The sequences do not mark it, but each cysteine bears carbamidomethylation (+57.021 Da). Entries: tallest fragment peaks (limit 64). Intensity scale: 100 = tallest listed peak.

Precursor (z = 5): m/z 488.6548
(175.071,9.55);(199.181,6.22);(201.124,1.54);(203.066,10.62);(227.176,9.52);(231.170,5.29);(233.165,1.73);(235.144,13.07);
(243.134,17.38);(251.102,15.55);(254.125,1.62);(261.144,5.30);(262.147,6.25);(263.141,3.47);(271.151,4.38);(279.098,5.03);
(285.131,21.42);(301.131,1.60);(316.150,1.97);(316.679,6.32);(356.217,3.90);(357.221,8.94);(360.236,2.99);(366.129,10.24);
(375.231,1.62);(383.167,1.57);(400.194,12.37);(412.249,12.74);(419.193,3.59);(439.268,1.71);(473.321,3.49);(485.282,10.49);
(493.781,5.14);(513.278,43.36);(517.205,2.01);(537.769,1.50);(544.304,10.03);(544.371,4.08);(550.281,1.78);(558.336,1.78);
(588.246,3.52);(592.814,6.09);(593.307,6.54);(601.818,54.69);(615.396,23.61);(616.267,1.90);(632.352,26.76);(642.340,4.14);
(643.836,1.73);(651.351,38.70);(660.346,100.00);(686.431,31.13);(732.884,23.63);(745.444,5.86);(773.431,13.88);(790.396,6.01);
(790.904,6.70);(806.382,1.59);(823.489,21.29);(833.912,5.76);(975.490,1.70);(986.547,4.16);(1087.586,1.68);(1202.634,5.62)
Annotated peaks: {"175.071": "internal SD-CO", "201.124": "internal IS", "203.066": "internal SD", "235.144": "internal YV-CO", "243.134": "internal EL", "251.102": "internal DY-CO", "254.125": "b2-NH3", "263.141": "internal YV", "271.151": "b2", "279.098": "internal DY", "301.131": "internal YH", "316.150": "internal ISD", "360.236": "y3", "366.129": "internal SDY", "383.167": "b3-NH3", "400.194": "b3", "412.249": "y8²⁺", "473.321": "y4", "485.282": "a4", "493.781": "y9²⁺", "513.278": "b4", "517.205": "internal DTYH", "544.304": "y10²⁺", "592.814": "y11-H2O²⁺", "593.307": "y11-NH3²⁺", "601.818": "y11²⁺", "615.396": "y6", "632.352": "a5", "642.340": "b5-H2O", "651.351": "y12²⁺", "660.346": "b5", "686.431": "y7", "732.884": "y13²⁺", "773.431": "b6", "790.396": "y14²⁺", "790.904": "y14²⁺ isotope", "823.489": "y8", "833.912": "y15²⁺", "975.490": "b8", "986.547": "y9", "1202.634": "y11"}
What it could be:
  NRELFISDYVDTYHAAALRGK [99%]
PTMs: none | Molecular formula: C109H167N31O33 | Precursor error: +1.4 ppm | Cleavages seen: 16 of 20 | Protein: Arginine-glutamic acid dipeptide repeats protein (RERE, Q9P2R6) | Organism: Homo sapiens | Precursor neutral mass: 2438.238 Da | Order not shown by the fragments: N1-R2, R19-K21

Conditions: The sample comes from Homo sapiens. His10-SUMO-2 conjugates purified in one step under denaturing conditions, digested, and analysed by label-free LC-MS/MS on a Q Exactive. Experimental condition: strain: U2OS; extract: His10-SUMO-2 conjugate purification (denaturing). Proteolytic enzyme: trypsin. Which fragmentation method? HCD.